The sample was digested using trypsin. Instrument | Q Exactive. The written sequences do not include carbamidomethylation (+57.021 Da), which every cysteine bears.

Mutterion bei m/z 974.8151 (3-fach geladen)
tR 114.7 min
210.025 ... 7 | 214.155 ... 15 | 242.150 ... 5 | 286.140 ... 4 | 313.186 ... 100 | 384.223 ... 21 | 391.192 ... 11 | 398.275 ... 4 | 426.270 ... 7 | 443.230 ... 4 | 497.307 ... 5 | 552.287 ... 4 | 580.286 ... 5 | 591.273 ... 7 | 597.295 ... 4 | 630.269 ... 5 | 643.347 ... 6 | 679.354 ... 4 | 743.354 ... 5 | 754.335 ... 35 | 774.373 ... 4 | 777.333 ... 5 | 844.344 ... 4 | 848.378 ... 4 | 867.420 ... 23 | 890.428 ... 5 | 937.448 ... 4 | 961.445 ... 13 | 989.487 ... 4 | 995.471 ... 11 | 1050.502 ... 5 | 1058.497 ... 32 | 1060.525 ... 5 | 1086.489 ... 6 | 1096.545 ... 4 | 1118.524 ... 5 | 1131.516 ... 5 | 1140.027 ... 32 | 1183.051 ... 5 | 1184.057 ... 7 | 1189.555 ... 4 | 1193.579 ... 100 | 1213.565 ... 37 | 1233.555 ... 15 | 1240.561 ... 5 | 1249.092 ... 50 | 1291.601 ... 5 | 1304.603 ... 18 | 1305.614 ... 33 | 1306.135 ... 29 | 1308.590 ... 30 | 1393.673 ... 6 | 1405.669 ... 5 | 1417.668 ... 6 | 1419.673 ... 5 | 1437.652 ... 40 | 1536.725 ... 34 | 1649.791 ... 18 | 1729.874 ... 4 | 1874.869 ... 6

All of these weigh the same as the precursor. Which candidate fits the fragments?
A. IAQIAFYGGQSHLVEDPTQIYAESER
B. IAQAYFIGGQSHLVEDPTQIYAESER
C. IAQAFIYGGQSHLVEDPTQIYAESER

A; IAQIAFYGGQSHLVEDPTQIYAESER. For the b and y ions, the match counts are 21 for A, 18 for B and 19 for C.

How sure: confident
What each peak is: int(QI-CO) (214.155), int(QI) (242.150), b3 (313.186), int(AQIA) (384.223), y3 (391.192), a4 (398.275), b4 (426.270), b5 (497.307), y5 (591.273), y10++ (597.295), y6 (754.335), y7 (867.420), y16++ (937.448), y8 (995.471), y19++ (1058.497), y20-NH3++ (1131.516), y20++ (1140.027), y10 (1193.579), y21++ (1213.565), y22-NH3++ (1240.561), y22++ (1249.092), y23++ (1305.614), y11 (1308.590), y12 (1437.652), y13 (1536.725), y14 (1649.791), b16 (1729.874)